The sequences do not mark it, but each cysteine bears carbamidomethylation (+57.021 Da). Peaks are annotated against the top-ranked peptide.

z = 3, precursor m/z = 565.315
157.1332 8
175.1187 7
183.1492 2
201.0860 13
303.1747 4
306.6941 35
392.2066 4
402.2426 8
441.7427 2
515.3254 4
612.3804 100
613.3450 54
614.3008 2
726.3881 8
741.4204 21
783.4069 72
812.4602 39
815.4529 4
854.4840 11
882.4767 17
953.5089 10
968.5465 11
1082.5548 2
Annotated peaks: y1 (175.1187) | y2 (303.1747) | y3 (402.2426) | y4 (515.3254) | y5 (612.3804) | y5^2 (306.6941) | y6 (741.4204) | y7 (812.4602) | y9 (968.5465) | b6 (726.3881) | b7 (783.4069) | b7^2 (392.2066) | b8 (882.4767) | b8^2 (441.7427) | b9 (953.5089) | b10 (1082.5548) | a8 (854.4840) | int AE (201.0860)
Sequences that fit:
* NRVNELGVAEPLVQR (50%)
* NRVNELGVAEPIVQR (50%)
The I/L forms fit the peaks equally well.

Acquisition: The sample is from Pseudomonas putida KT2440. The enzyme used for digestion was trypsin. Run on LTQ Orbitrap XL.